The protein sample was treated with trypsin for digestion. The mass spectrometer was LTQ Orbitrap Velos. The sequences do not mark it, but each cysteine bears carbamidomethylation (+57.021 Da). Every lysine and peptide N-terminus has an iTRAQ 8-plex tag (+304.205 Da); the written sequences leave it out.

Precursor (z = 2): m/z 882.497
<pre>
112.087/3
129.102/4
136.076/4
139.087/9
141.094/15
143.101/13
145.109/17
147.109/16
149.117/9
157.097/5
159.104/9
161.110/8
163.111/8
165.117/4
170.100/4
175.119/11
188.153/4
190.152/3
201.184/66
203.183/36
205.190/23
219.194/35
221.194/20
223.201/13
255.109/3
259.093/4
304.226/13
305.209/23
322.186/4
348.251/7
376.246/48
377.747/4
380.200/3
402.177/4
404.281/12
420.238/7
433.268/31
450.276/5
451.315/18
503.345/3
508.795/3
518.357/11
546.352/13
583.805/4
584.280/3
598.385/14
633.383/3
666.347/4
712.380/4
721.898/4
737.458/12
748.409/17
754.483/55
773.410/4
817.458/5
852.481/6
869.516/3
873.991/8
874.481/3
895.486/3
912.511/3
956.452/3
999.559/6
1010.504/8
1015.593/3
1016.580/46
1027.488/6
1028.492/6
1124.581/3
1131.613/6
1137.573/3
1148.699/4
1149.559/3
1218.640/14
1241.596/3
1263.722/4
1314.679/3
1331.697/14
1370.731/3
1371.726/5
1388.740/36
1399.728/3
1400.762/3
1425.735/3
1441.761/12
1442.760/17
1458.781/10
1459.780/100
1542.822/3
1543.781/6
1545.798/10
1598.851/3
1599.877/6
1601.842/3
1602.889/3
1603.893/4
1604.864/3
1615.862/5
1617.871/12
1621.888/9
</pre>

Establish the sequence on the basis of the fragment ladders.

The precursor ion (m/z 882.497, charge 2+) has a neutral mass of 1762.979 Da.

y series, reading in from the C-terminus, initial value water plus a proton (19.018):
y1 451.315: +432.297 = K(+304.21)
y2 598.385: +147.070 = F
y3 754.483: +156.098 = R
y4 869.516: +115.033 = D
y5 1016.580: +147.064 = F
y6 1131.613: +115.033 = D
y7 1218.640: +87.027 = S
y9 1388.740: +170.100 = possibly A + V, or G + L/I
What remains between the final y ion and the whole peptide (MH+)? 375.25 = A with the terminal +304.21

b series from the N-terminal end, starting value H+ (1.007):
b1 376.246: +375.239 = A with the terminal +304.21
b2 433.268: +57.022 = G
b3 546.352: +113.084 = L/I
b4 633.383: +87.031 = S
b5 748.409: +115.026 = D
b6 895.486: +147.077 = F
b7 1010.504: +115.018 = D
Going from the last b ion to the whole peptide (MH+ minus water): 735.47 = a gap, left open

The peptide comes out as AGLSDFDRFK, calculated mass 1762.983 Da. Telling L from I takes more than these masses.

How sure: 99%
Matched peaks:
  451.315 y1 +K
  598.385 y2 +F
  754.483 y3 +R
  869.516 y4 +D
  1016.580 y5 +F
  508.795 y5 2+
  1131.613 y6 +D
  1218.640 y7 +S
  1388.740 y9 +GL
  376.246 b1 +A
  433.268 b2 +G
  546.352 b3 +L
  633.383 b4 +S
  748.409 b5 +D
  895.486 b6 +F
  1010.504 b7 +D
  583.805 b8 2+ +R
  737.458 y3-NH3
  852.481 y4-NH3
  999.559 y5-NH3
  1314.679 y8-NH3
  1370.731 y9-H2O
  1371.726 y9-NH3
  348.251 a1
  518.357 a3
  873.991 prec-NH3 2+
  112.087 imm R-NH3
  305.209 tag ion